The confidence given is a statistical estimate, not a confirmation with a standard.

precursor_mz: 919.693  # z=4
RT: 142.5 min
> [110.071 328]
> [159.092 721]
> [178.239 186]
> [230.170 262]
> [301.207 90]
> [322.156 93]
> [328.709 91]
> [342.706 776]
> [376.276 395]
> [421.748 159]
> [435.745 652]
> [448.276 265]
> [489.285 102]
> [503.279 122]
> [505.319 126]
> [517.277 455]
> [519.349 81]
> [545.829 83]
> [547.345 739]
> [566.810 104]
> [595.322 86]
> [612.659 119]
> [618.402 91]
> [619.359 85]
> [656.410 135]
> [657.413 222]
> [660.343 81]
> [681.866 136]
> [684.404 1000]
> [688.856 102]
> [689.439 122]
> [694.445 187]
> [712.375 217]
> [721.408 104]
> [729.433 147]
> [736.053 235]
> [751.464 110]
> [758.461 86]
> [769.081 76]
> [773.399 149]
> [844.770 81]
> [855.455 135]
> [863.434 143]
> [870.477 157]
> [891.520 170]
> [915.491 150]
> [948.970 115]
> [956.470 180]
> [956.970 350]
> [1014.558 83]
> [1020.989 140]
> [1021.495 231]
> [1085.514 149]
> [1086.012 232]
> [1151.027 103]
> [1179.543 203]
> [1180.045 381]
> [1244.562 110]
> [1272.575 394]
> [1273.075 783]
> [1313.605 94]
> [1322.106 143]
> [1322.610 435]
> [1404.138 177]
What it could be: {"[+229.1629]-AFVHWYVGEGMEEGEFSEAREDMAALEK[+229.1629]": "99%"}
PTMs: a TMT 6/10/11-plex tag on the N-terminus and a TMT 6/10/11-plex tag on K28 | Elemental formula: C158[13C]8H245N37[15N]2O51S2 | Calculated mass: 3674.7427 Da | Bonds covered: 20 of 27 | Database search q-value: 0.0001 | Order not shown by the fragments: G14-E15, F16-E18, A19-D22, M23-A24
Interpreted peaks:
| m/z | ion |
|---|---|
| 376.276 | y1+ |
| 505.319 | y2+ |
| 618.402 | y3+ |
| 689.439 | y4+ |
| 891.520 | y6+ |
| 681.866 | y10++ |
| 863.434 | y13++ |
| 956.470 | y15++ |
| 1020.989 | y16++ |
| 1085.514 | y17++ |
| 1151.027 | y18++ |
| 1179.543 | y19++ |
| 1272.575 | y21++ |
| 1322.106 | y22++ |
| 301.207 | b1+ |
| 448.276 | b2+ |
| 547.345 | b3+ |
| 684.404 | b4+ |
| 342.706 | b4++ |
| 870.477 | b5+ |
| 435.745 | b5++ |
| 517.277 | b6++ |
| 566.810 | b7++ |
| 595.322 | b8++ |
| 1313.605 | y22-NH3++ |
| 519.349 | a3+ |
| 656.410 | a4+ |
| 110.071 | imm(H) |
| 159.092 | imm(W) |
| 230.170 | intact tag |
| 956.970 | y15++ 13C |
| 1021.495 | y16++ 13C |
| 1086.012 | y17++ 13C |
| 1180.045 | y19++ 13C |
| 1273.075 | y21++ 13C |
| 1322.610 | y22++ 13C |

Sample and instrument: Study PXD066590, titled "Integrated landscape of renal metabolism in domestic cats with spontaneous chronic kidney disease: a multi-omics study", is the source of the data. Species: Felis catus. Recorded for this sample: material: kidney medulla. The peptides come from proteins digested with trypsin. Measured on Orbitrap Fusion Lumos.